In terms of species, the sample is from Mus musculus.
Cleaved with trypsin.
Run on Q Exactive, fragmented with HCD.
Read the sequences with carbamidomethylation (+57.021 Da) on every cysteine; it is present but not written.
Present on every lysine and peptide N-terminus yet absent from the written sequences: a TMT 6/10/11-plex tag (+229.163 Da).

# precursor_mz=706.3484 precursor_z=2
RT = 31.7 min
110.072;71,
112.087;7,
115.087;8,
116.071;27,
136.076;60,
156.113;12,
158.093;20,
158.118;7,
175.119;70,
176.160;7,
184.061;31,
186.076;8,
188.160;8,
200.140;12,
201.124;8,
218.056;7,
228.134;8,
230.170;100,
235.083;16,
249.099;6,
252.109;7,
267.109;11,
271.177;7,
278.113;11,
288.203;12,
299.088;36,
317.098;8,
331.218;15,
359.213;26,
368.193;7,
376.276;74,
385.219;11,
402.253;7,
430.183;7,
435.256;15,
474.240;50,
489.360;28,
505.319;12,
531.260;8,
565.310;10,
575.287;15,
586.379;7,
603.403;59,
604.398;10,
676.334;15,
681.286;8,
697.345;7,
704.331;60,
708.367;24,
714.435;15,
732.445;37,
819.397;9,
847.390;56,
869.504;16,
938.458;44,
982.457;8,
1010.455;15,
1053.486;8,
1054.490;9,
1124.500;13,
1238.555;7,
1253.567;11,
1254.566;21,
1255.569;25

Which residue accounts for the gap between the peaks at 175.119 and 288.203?
The gap equals 113.084 and corresponds to leucine or isoleucine (L/I), which has a residue mass of 113.084.

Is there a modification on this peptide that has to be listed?
Yes. To report: methylation on E5.

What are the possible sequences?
{"EDTEE(me)YNLR": "90%"}

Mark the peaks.
ion	m/z
y1	175.12
y2	288.20
y4	565.31
y5	708.37
y7	938.46
y8	1053.49
b1	359.21
b2	474.24
b3	575.29
b4	704.33
b5	847.39
b6	1010.46
b7	1124.50
y1-NH3	158.09
y2-NH3	271.18
y3-NH3	385.22
y6-H2O	819.40
a1	331.22
a4	676.33
a6	982.46
precursor-H2O++	697.35
Imm-R-NH3	112.09
Imm-Y	136.08
whole tag	230.17
y8 isotope	1054.49

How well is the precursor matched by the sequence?
Referenced to the computed m/z of 706.3488, the error is -0.5 ppm.

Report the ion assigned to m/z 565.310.
m/z 565.310: y4, the last 4 residues (YNLR), charge 1+.

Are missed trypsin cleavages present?
Zero.